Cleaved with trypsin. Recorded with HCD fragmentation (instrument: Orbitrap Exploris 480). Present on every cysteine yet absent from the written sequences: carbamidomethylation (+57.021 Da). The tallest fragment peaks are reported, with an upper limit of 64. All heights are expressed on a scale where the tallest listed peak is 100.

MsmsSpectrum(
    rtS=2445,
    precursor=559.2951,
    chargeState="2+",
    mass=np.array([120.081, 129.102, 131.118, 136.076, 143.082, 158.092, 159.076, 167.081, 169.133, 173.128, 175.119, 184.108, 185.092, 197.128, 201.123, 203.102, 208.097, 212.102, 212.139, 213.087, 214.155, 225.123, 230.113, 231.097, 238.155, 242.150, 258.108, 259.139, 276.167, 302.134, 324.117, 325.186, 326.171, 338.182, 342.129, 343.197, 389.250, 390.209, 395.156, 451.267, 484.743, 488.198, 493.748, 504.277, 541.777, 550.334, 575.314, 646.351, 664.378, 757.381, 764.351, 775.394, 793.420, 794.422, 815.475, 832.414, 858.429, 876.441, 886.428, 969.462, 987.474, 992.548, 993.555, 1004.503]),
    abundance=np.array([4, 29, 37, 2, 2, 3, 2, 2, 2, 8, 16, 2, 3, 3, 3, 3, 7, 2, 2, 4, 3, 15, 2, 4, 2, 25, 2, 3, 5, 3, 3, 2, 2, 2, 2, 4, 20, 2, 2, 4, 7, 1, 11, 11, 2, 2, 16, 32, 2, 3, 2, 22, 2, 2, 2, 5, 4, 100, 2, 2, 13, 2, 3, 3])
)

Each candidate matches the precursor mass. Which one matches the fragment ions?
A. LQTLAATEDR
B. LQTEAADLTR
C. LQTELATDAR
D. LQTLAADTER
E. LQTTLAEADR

Chosen: B (LQTEAADLTR). A count of matched b and y ions gives 6 for A, 11 for B, 7 for C, 6 for D and 6 for E.

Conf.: 99%
Peak annotations: 876.441: y8 | 646.351: y6 | 242.150: b2 | 775.394: y7 | 389.250: y3 | 575.314: y5 | 175.119: y1 | 225.123: b2-NH3 | 987.474: y9-NH3 | 504.277: y4 | 493.748: y9-H2O^2 | 276.167: y2 | 213.087: int. TE-H2O | 343.197: b3 | 231.097: int. TE | 858.429: y8-H2O | 757.381: y7-H2O | 214.155: a2 | 1004.503: y9 | 203.102: int. TE-CO | 259.139: y2-NH3 | 302.134: int. TEA | 158.092: y1-NH3 | 325.186: b3-H2O | 230.113: int. QT | 212.102: int. QT-H2O | 143.082: int. AA | 258.108: int. AAD | 326.171: b3-NH3